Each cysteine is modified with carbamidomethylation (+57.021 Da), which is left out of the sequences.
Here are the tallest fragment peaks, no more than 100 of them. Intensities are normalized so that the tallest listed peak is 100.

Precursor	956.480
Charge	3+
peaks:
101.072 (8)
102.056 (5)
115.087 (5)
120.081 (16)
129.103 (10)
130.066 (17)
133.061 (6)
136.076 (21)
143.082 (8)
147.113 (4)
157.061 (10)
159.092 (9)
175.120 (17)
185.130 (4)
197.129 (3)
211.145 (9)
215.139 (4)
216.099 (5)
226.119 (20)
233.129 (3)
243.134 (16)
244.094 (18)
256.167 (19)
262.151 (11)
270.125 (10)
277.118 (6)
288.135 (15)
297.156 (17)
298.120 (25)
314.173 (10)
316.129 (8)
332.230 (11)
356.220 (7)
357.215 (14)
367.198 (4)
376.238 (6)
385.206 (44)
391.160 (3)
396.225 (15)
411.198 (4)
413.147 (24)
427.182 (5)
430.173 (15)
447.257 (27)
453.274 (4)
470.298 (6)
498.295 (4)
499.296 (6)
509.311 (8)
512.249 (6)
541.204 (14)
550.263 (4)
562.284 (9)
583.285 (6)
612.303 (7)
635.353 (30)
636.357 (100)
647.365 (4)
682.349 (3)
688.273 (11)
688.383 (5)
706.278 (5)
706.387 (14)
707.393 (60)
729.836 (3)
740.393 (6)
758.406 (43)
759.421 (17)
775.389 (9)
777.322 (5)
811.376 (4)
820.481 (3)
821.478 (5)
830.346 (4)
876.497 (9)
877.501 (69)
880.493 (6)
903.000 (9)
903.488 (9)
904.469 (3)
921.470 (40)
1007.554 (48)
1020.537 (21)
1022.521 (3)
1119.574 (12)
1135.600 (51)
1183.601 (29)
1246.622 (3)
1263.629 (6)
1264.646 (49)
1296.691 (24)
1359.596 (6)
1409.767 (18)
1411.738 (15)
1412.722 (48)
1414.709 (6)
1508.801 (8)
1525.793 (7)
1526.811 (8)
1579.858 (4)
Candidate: EWDQFAATNPQAVILYVYPVDDGKK
Confidence: secure, 99%
Runners-up: nothing close
Modifications: none
Chemical formula: C133H195N31O40
Calculated monoisotopic mass: 2866.4178 Da
Backbone bonds with an ion: 15 of 24
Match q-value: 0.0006
Precursor neutral mass: 2866.418 Da
Identified fragments:
  101.072 Imm-Q
  102.056 a1+
  120.081 Imm-F
  129.103 y1-H2O+
  136.076 Imm-Y
  147.113 y1+
  159.092 Imm-W
  288.135 a2+
  297.156 int PQA
  298.120 b2-H2O+
  316.129 b2+
  332.230 y3+
  391.160 int DQF
  396.225 int PQAV
  411.198 int NPQA
  413.147 b3-H2O+
  427.182 int PVDD
  430.173 int WDQ
  447.257 y4+
  509.311 int PQAVI
  541.204 b4-H2O+
  562.284 y5+
  612.303 int PVDDGK
  688.273 b5-H2O+
  706.278 b5+
  740.393 y7-H2O+
  758.406 y7+
  777.322 b6+
  830.346 b7-H2O+
  903.000 y16++
  921.470 y8+
  1020.537 y9+
  1183.601 y10+
  1296.691 y11+
  1359.596 b12+
  1409.767 y12+

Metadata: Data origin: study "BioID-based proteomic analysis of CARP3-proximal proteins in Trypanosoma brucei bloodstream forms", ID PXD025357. The sample under study is from Trypanosoma brucei. Sample details: material: cells; time: bloodstream form. Proteins were proteolysed with trypsin. Analysis was carried out on Q Exactive. These are deconvoluted peaks, so an ion of higher charge, the precursor included, can appear at its 1+ m/z.